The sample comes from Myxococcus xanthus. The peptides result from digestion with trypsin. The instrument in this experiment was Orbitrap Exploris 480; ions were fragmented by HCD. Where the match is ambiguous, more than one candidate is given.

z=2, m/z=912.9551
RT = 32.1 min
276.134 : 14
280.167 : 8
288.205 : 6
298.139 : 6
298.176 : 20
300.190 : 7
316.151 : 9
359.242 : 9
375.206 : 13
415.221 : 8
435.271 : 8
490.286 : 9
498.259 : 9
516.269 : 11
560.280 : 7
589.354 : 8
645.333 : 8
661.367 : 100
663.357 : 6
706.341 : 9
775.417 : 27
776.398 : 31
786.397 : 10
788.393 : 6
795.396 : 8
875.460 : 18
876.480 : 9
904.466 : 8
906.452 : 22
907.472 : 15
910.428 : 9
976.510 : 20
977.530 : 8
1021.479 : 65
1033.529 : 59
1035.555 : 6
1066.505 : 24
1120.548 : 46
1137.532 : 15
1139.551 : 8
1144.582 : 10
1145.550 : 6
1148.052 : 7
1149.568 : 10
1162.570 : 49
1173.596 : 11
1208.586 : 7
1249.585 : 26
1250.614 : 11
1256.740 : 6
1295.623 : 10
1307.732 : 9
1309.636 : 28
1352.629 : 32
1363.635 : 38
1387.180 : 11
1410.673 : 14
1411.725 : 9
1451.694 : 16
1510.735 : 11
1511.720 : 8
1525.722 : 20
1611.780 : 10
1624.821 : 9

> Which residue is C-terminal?
R, arginine.

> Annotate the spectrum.
y2+ +IR at 288.21; y3+ +F at 435.27; y5+ +PE at 661.37; y6+ +D at 776.40; y7+ +V at 875.46; y8+ +T at 976.51; y9+ +G at 1033.53; y10+ +E at 1162.57; y11+ +F at 1309.64; y12+ +T at 1410.67; y13+ +D at 1525.72; b3+ +SIV at 300.19; b4+ +D at 415.22; b5+ +T at 516.27; y10-H2O+ at 1144.58; y10-NH3+ at 1145.55; b5-H2O+ at 498.26; b6-H2O+ at 645.33; int VDT-H2O at 298.14; int VDT at 316.15

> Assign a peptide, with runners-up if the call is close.
SIVDTFEGTVDPEFIR
How sure: confident
Probable co-eluting peptide: GAFVVGSAAGVDFVMGDAR, charge 2, m/z 913.45; its peaks: b3+ at 276.13; y10+ at 1066.51; y11+ at 1137.53; y14+ at 1352.63; y15+ at 1451.69